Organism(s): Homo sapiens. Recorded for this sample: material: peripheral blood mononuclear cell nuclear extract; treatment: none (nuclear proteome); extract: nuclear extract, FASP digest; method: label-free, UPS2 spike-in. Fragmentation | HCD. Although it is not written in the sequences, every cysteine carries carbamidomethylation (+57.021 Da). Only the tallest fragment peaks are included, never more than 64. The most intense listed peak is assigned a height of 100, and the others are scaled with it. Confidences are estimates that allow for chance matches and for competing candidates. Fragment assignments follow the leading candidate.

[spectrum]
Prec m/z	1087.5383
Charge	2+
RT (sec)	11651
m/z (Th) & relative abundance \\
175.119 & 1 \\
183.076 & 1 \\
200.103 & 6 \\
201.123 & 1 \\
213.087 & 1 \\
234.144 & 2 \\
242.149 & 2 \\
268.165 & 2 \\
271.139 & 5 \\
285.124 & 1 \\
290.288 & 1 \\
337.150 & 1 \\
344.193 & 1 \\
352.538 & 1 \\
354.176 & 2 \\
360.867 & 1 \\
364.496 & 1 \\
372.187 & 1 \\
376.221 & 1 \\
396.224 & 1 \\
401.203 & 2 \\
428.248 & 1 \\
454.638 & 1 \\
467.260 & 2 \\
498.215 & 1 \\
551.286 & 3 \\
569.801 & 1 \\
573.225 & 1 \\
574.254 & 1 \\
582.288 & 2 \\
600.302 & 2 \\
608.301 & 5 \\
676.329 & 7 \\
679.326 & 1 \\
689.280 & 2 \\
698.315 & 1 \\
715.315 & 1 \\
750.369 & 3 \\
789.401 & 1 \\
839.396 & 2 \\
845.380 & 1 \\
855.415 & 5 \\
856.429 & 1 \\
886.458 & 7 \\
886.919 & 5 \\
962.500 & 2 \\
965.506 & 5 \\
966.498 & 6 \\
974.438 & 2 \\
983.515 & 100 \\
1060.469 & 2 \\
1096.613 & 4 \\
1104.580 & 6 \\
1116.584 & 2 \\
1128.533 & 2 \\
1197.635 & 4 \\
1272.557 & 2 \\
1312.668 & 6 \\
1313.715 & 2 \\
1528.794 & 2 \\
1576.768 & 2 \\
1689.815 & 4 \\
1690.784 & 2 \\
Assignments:
mz,ion
234.144,y2
376.221,y4
676.329,y7
789.401,y8
886.458,y9
983.515,y10
1096.613,y11
1197.635,y12
1312.668,y13
1689.815,y16
200.103,b2
271.139,b3
372.187,b4
600.302,b6
715.315,b7
965.506,y10-18
966.498,y10-17
183.076,b2-17
354.176,b4-18
467.260,b5-18
582.288,b6-18
845.380,b8-17
1060.469,b10-18
344.193,a4
268.165,internal PLG
396.224,internal PLGQ
401.203,internal ATLD
608.301,internal PPLGQD
Assignment: AQATLDDFDTLPPLGQDAASK (99%)
Modifications: none
Elemental formula: C94H148N24O35
Theoretical neutral mass: 2173.0539 Da
Precursor error: +3.7 ppm
Backbone bonds with an ion: 15 of 20
Protein: Talin-1 (TLN1, Q9Y490)
Protein positions: 509-529
Species: Homo sapiens
Observed mass: 2173.062 Da
Stretches of unproven order: A1-Q2, G15-D17, S20-K21